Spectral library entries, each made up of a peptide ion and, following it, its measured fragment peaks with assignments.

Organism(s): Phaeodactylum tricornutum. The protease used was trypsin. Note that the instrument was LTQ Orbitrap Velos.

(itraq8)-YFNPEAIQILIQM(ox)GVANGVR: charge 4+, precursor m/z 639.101
* 101.071(12) <imm(Q)>
* 136.076(5) <imm(Y)>
* 175.119(7) <y1>
* 183.150(6)
* 199.108(10) <int(PE-CO)>
* 199.181(6) <int(IL-CO)>
* 214.156(7) <int(IQ-CO)>
* 219.194(5)
* 227.103(20) <int(PE)>
* 227.175(7) <int(IL)>
* 242.150(25) <int(IQ)>
* 262.118(9) <int(FN)>
* 298.140(13) <int(PEA)>
* 305.211(8) <tag ion>
* 313.187(12) <int(AIQ)>
* 331.209(8) <y3>
* 355.234(13) <int(IQI)>
* 365.196(8)
* 404.276(5)
* 411.224(5) <int(PEAI)>
* 413.722(9)
* 445.253(14) <y4>
* 451.316(13)
* 465.235(13)
* 468.275(35) <b1>
* 469.732(11)
* 474.241(11) <y9 2+>
* 478.243(17)
* 479.779(8)
* 503.347(13)
* 505.250(11)
* 513.763(26)
* 516.290(55) <y5>
* 530.785(5) <y10 2+>
* 539.282(10) <int(PEAIQ)>
* 561.795(8)
* 570.305(14)
* 578.305(6)
* 615.344(33) <b2>
* 625.822(14)
* 652.366(14) <int(PEAIQI)>
* 672.379(44) <y7>
* 682.360(6)
* 690.869(7)
* 691.379(10)
* 713.485(12)
* 728.385(8)
* 729.385(100) <b3>
* 748.409(16)
* 755.417(13) <y8-CH4SO>
* 765.455(10)
* 819.415(31) <y8>
* 883.477(15) <y9-CH4SO>
* 930.444(12) <y9-NH3>
* 947.473(39) <y9>
* 955.560(12)
* 956.603(7)
* 958.544(17)
* 996.562(7) <y10-CH4SO>
* 1026.517(34) <b6>
* 1060.558(18) <y10>
* 1139.596(7) <b7>
* 1173.639(13) <y11>
* 1267.654(8) <b8>
Certainty: 0.99

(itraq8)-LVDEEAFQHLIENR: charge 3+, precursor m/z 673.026
* 101.071(19) <imm(Q)>
* 102.055(27) <imm(E)>
* 110.071(64) <imm(H)>
* 145.108(6)
* 175.119(19) <y1>
* 185.165(5)
* 191.118(6)
* 201.183(8)
* 205.190(5)
* 219.194(8)
* 223.156(7) <int(HL-CO)>
* 245.077(10) <int(DE)>
* 249.098(6)
* 251.149(9) <int(HL)>
* 259.091(5) <int(EE)>
* 272.135(7) <y2-NH3>
* 276.134(6) <int(FQ)>
* 289.162(38) <y2>
* 305.208(12)
* 374.121(6) <int(DEE)>
* 381.218(7)
* 391.219(46) <y6 2+>
* 418.205(25) <y3>
* 418.293(46) <b1>
* 445.741(9)
* 446.242(18) <y7-H2O 2+>
* 446.738(13) <y7-NH3 2+>
* 447.234(5)
* 451.313(9)
* 481.261(5)
* 511.264(5)
* 517.362(31) <b2>
* 528.783(10) <y8 2+>
* 531.288(68) <y4>
* 564.297(10) <y9 2+>
* 632.389(42) <b3>
* 644.372(94) <y5>
* 667.351(16) <prec-NH3 3+>
* 687.352(18) <b9 2+>
* 693.344(6) <y11 2+>
* 720.877(10)
* 733.445(5)
* 743.894(10) <b10 2+>
* 750.855(9) <y12 2+>
* 761.432(41) <b4>
* 764.411(5) <y6-NH3>
* 781.431(100) <y6>
* 800.388(7) <y13 2+>
* 857.437(11)
* 862.481(5) <a5>
* 890.473(62) <b5>
* 892.468(17) <y7-NH3>
* 909.489(40) <y7>
* 933.520(8) <a6>
* 960.524(5)
* 961.510(78) <b6>
* 1056.561(23) <y8>
* 1080.571(6)
* 1108.579(28) <b7>
* 1127.598(15) <y9>
* 1128.586(7)
* 1236.635(32) <b8>
* 1256.635(6) <y10>
* 1500.710(5) <y12>
Certainty: 0.99